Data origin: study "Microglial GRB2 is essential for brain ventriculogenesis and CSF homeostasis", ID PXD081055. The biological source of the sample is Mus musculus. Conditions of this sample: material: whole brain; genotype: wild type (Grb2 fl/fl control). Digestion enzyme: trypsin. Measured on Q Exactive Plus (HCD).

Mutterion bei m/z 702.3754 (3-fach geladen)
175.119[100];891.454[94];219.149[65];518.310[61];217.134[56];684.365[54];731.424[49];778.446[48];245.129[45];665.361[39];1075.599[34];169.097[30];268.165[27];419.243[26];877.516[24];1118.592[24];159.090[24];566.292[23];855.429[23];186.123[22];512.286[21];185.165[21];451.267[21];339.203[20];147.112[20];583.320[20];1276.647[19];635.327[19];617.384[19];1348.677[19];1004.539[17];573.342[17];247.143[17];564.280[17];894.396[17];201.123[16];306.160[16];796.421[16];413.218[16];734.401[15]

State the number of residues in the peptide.
It contains 19 residues.

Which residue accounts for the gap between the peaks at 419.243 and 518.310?
The gap is 99.067, which matches valine (V), residue mass 99.068.

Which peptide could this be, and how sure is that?
- FVPFPAVASANIC(+57.02)NVVLMR: 0.99

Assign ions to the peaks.
169.097 internal-PA
175.119 y1
217.134 internal-PF-28
219.149 a2
245.129 internal-PF
247.143 b2
268.165 internal-PAV
306.160 y2
339.203 internal-PAVA
413.218 internal-PFPA
419.243 y3
512.286 internal-PFPAV
518.310 y4
583.320 internal-PFPAVA
617.384 y5
731.424 y6
891.454 y7
1004.539 y8
1118.592 y9
1276.647 y11

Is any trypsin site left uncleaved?
Missed sites: 0.

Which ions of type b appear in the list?
b2.